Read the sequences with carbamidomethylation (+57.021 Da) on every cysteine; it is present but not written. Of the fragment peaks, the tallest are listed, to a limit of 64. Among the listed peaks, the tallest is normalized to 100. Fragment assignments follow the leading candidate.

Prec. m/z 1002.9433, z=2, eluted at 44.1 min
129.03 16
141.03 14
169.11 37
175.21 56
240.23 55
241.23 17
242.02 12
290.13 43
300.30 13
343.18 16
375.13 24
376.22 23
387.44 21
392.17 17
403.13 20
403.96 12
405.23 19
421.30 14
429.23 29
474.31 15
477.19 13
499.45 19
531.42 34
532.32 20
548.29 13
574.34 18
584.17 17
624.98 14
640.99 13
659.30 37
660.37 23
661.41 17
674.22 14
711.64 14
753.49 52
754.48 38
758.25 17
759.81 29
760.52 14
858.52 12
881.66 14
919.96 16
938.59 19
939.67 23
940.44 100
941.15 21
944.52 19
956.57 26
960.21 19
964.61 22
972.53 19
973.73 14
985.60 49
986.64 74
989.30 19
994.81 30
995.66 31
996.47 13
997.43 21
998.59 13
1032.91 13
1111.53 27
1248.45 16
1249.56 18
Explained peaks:
175.21  y1 +R
290.13  y2 +D
405.23  y3 +D
753.49  y6 +AYN
674.22  y12^2
169.11  b2 +[Delta:H(2)C(2)]-AA
240.23  b3 +A
403.13  b4 +Y
531.42  b5 +Q
659.30  b6 +Q
758.25  b7 +V
141.03  a2
Peptide: [Delta:H(2)C(2)]-AAAYQQVHNAGDAYNDDR, probable, 90%
Monoisotopic mass: 2003.8722 Da; Precursor mass error: -0.1 ppm; Intensity explained: 26%; Bonds covered: 10 of 17; Source protein: Uncharacterized protein (SPN3US_0078, G5DEH1); Residues: 70-87; Protein's organism: Salmonella phage

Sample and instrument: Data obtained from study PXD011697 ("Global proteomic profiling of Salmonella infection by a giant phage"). The sample is from Salmonella phage SPN3US. Recorded for this sample: material: cells; medium: M9CA medium with glucose. enzyme=trypsin. Recorded on Orbitrap Fusion Lumos. Fragments were measured at unit resolution, so match them within 0.5 m/z.